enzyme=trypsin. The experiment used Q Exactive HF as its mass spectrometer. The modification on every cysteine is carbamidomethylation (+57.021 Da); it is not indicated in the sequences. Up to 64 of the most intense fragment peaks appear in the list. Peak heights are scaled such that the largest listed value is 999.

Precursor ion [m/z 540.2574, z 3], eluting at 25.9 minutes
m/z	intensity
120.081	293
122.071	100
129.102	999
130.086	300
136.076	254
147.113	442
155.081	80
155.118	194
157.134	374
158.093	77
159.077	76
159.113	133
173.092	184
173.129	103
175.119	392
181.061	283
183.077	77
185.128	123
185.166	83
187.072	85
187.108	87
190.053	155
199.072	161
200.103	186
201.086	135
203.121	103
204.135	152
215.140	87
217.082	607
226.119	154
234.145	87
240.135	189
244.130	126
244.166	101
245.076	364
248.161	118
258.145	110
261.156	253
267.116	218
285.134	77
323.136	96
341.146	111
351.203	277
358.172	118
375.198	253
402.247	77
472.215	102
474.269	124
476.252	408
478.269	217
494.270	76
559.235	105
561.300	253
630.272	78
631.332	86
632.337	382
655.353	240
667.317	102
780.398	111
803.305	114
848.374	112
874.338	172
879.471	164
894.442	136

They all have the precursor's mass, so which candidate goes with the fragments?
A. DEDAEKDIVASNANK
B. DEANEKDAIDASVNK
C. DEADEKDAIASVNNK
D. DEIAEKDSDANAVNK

Answer: C (DEADEKDAIASVNNK). Matches (b and y ions) = 4 for A, 4 for B, 9 for C and 4 for D.

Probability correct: 99%
Marked peaks: y1 (147.113), y2 (261.156), y3 (375.198), y4 (474.269), y5 (561.300), y6 (632.337), b2 (245.076), b7 (803.305), b8 (874.338), y1-18 (129.102), y1-17 (130.086), y2-17 (244.130), y3-17 (358.172), a2 (217.082), int ASV-18 (240.135), int ASV (258.145)